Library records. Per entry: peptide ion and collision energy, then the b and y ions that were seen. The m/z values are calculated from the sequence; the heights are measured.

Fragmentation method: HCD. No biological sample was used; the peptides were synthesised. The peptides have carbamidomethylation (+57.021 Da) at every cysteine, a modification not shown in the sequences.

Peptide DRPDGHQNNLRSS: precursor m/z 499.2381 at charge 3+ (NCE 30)
106.050 / 3% y1
193.082 / 4% y2
272.135 / 12% b2
339.651 / 39% b6++
349.183 / 17% y3
369.188 / 4% b3
403.681 / 61% b7++
409.709 / 23% y7++
460.702 / 26% b8++
462.267 / 17% y4
478.239 / 17% y8++
484.215 / 65% b4
506.750 / 48% y9++
517.724 / 21% b9++
541.237 / 45% b5
564.263 / 5% y10++
574.266 / 6% b10++
576.310 / 32% y5
612.789 / 29% y11++
678.295 / 68% b6
690.353 / 100% y6
818.411 / 60% y7

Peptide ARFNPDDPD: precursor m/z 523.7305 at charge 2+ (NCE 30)
134.045 / 1% y1
228.146 / 2% b2
231.098 / 100% y2
346.124 / 10% y3
351.172 / 2% b6++
375.214 / 2% b3
408.685 / 3% b7++
489.257 / 26% b4
558.204 / 5% y5
701.337 / 21% b6
816.363 / 94% b7

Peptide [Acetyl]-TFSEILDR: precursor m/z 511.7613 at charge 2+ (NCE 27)
175.119 / 14% y1
290.146 / 28% y2
291.134 / 6% b2
366.698 / 5% y6++
378.166 / 12% b3
403.230 / 56% y3
440.232 / 60% y7++
507.209 / 17% b4
516.314 / 83% y4
620.293 / 10% b5
645.357 / 65% y5
732.389 / 100% y6
733.377 / 31% b6
879.457 / 20% y7

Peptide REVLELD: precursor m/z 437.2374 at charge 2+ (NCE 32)
134.045 / 18% y1
247.129 / 11% y2
286.151 / 2% b2
385.219 / 13% b3
498.303 / 25% b4
627.346 / 100% b5
740.430 / 8% b6

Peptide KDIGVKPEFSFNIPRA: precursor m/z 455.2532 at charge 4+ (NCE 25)
172.108 / 6% y3++
244.129 / 2% b2
246.156 / 2% y2
343.209 / 100% y3
357.213 / 2% b3
434.250 / 2% b8++
456.293 / 8% y4
507.785 / 4% b9++
513.303 / 27% b5
551.301 / 12% b10++
570.336 / 11% y5
589.304 / 6% y10++
624.835 / 9% b11++
681.856 / 30% b12++

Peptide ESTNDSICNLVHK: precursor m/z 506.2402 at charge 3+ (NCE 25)
147.113 / 12% y1
217.082 / 6% b2
284.172 / 16% y2
305.687 / 2% y5++
383.240 / 10% y3
385.703 / 22% y6++
442.245 / 20% y7++
485.761 / 61% y8++
496.324 / 6% y4
543.274 / 100% y9++
600.296 / 93% y10++
610.367 / 15% y5
650.819 / 53% y11++
694.335 / 18% y12++
770.398 / 37% y6
883.482 / 6% y7
970.514 / 4% y8
1085.541 / 2% y9

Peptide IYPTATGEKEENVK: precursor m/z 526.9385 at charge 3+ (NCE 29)
147.113 / 7% y1
246.181 / 2% y2
277.155 / 11% b2
360.224 / 2% y3
466.738 / 1% y8++
489.267 / 3% y4
517.262 / 3% y9++
552.780 / 13% y10++
603.304 / 18% y11++
618.309 / 3% y5
651.830 / 100% y12++
733.362 / 6% y13++
746.404 / 3% y6
875.447 / 2% y7
932.468 / 6% y8
1033.516 / 5% y9
1104.553 / 5% y10
1205.601 / 3% y11

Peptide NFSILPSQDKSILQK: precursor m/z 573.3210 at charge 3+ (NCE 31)
147.113 / 6% y1
262.119 / 19% b2
275.171 / 4% y2
349.151 / 3% b3
388.255 / 4% y3
480.280 / 2% y8++
501.340 / 1% y4
523.796 / 7% y9++
572.322 / 100% y10++
588.372 / 4% y5
628.864 / 42% y11++
685.406 / 9% y12++
716.466 / 4% y6
728.922 / 32% y13++
802.456 / 2% y14++
831.493 / 3% y7
959.552 / 2% y8
1046.584 / 4% y9
1143.637 / 28% y10
1256.721 / 2% y11

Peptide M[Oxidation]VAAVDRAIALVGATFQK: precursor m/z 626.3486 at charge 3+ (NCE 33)
147.113 / 11% y1
247.111 / 26% b2
275.171 / 11% y2
318.148 / 23% b3
375.711 / 2% y7++
380.195 / 1% b7++
389.185 / 3% b4
415.713 / 12% b8++
422.240 / 10% y3
432.253 / 1% y8++
472.255 / 9% b9++
507.774 / 13% b10++
523.287 / 14% y4
564.316 / 1% b11++
594.325 / 7% y5
637.883 / 8% y12++
642.361 / 1% b13++
651.346 / 50% y6
695.396 / 9% y13++
744.930 / 14% y14++
750.414 / 28% y7
780.449 / 42% y15++
815.967 / 100% y16++
830.419 / 8% b8
863.499 / 9% y8
865.502 / 13% y17++
934.536 / 13% y9
943.503 / 4% b9
1014.540 / 15% b10
1127.624 / 9% b11

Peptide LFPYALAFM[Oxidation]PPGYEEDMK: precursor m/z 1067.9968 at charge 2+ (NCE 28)
147.113 / 1% y1
261.160 / 2% b2
278.153 / 3% y2
522.223 / 2% y4
592.313 / 8% b5
705.397 / 7% b6
776.434 / 9% b7
871.350 / 2% y7
923.503 / 11% b8
937.921 / 34% y16++
968.403 / 7% y8
1065.456 / 100% y9
1070.538 / 12% b9
1212.491 / 15% y10
1359.560 / 20% y11
1430.597 / 15% y12
1543.681 / 7% y13
1614.718 / 3% y14

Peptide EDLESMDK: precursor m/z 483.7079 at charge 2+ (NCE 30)
147.113 / 22% y1
245.077 / 17% b2
262.140 / 42% y2
358.161 / 3% b3
361.673 / 6% y6++
393.180 / 19% y3
480.212 / 100% y4
574.235 / 1% b5
609.255 / 63% y5
722.339 / 30% y6
837.366 / 11% y7

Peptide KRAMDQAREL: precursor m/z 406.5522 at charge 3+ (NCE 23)
132.102 / 4% y1
244.144 / 1% b4++
261.145 / 2% y2
301.658 / 51% b5++
308.674 / 3% y5++
365.687 / 4% b6++
366.188 / 6% y6++
401.205 / 100% b7++
417.246 / 18% y3
479.256 / 3% b8++
487.281 / 8% b4
488.283 / 67% y4
543.777 / 7% b9++
545.277 / 10% y9++
602.308 / 11% b5
616.341 / 46% y5
731.368 / 13% y6